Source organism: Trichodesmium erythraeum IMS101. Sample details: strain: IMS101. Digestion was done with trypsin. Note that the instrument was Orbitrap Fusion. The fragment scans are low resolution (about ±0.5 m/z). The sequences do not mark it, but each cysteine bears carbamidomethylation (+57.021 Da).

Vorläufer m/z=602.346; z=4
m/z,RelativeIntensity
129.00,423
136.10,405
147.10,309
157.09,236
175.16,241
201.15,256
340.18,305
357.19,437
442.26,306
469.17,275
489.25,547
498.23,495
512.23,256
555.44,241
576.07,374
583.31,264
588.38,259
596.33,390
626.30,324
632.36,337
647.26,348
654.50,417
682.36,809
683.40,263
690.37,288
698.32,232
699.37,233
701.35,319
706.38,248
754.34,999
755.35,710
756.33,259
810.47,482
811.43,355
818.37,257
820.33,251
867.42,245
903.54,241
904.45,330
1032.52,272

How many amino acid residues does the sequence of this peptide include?
Residues: 21.

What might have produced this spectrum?
RIIEAVKPLEIYNLGAQSHVR
Reliability: 0.99

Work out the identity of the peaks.
175.16 (y(1)), 498.23 (y(4)), 626.30 (y(5)), 754.34 (y(7)), 867.42 (y(8)), 512.23 (b(4)), 583.31 (b(5)), 682.36 (b(6)), 810.47 (b(7)), 157.09 (y(1)-H2O), 903.54 (y(16)-H2O^2+), 129.00 (a(1)), 632.36 (b(11)^2+ or y(17)^3+), 818.37 (b(14)-H2O^2+ or b(14)-NH3^2+), 136.10 (imm(Y)), 683.40 (b(6) 13C)

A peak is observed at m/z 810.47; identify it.
That peak, m/z 810.47, is b(7): the first 7 residues (RIIEAVK), charge 1+.